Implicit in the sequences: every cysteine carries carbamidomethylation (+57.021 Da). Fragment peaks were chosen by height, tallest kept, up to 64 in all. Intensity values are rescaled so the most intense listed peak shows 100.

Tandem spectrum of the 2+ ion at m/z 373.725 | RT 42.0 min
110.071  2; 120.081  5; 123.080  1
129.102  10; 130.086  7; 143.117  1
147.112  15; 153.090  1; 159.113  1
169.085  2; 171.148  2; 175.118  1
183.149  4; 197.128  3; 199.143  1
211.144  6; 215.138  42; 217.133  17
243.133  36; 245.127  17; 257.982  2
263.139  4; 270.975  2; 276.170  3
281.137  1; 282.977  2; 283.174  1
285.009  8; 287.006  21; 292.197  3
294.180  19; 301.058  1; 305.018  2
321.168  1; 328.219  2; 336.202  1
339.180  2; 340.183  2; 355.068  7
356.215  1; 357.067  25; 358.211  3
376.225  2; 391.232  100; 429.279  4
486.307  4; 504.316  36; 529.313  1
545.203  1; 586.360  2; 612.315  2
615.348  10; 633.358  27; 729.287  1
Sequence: IEIPFK (50%) or LELPFK (50%)
The sequence fits with Ile and with Leu.
Measured neutral mass: 745.435 Da
Annotated peaks (first sequence):
y1+	147.11
y2+	294.18
y3+	391.23
y4+	504.32
y5+	633.36
b2+	243.13
b3+	356.22
y1-H2O+	129.10
y1-NH3+	130.09
y2-H2O+	276.17
y4-H2O+	486.31
y5-H2O+	615.35
a2+	215.14
a3+	328.22
IP-CO internal	183.15
IP internal	211.14
PF-CO internal	217.13
PF internal	245.13
EIP internal	340.18
IPF internal	358.21
immonium F	120.08

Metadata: The sample analysed here came from Homo sapiens. Digestion protease: trypsin. Peptide fragmentation: HCD.